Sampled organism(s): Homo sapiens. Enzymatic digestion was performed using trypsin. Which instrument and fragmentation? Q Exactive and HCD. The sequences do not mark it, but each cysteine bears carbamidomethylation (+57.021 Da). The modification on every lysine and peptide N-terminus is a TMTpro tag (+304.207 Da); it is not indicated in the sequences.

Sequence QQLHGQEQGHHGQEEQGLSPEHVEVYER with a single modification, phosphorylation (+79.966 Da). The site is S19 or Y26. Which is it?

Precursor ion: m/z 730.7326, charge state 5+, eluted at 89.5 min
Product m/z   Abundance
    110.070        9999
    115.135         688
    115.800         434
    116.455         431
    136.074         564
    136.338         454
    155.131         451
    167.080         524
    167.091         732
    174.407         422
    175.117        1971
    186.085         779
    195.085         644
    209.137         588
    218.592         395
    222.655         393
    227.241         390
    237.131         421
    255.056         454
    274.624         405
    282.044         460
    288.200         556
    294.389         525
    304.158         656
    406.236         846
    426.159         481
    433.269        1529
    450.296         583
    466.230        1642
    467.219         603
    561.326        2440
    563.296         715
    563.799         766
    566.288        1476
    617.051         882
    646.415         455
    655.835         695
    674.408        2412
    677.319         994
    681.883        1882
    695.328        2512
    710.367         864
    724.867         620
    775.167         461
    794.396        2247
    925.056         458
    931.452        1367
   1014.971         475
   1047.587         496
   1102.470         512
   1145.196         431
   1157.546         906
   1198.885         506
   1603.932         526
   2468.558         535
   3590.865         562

The modified residue is S19: QQLHGQEQGHHGQEEQGLS(ph)PEHVEVYER. On the basis of y7(2+) at 466.230, y5 at 695.328 and y6 at 794.396, the site that fits is S19, not Y26.

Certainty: 99%
Peak assignments:
imm H	110.070
y5	695.328
b2	561.326
b3	674.408
y6	794.396
y1	175.117
y7(2+)	466.230
b1	433.269
y4	566.288
y7	931.452
y5-18	677.319
y9	1157.546
b4(2+)	406.236
int(GQ)	186.085
b7(2+)+i	563.799
int(HG-28)	167.091
b7(2+)	563.296
b9(2+)	655.835
y2	304.158
int(HG)	195.085
y3	467.219
int(HV-28)	209.137
imm Y	136.074
a3	646.415
int(HV)	237.131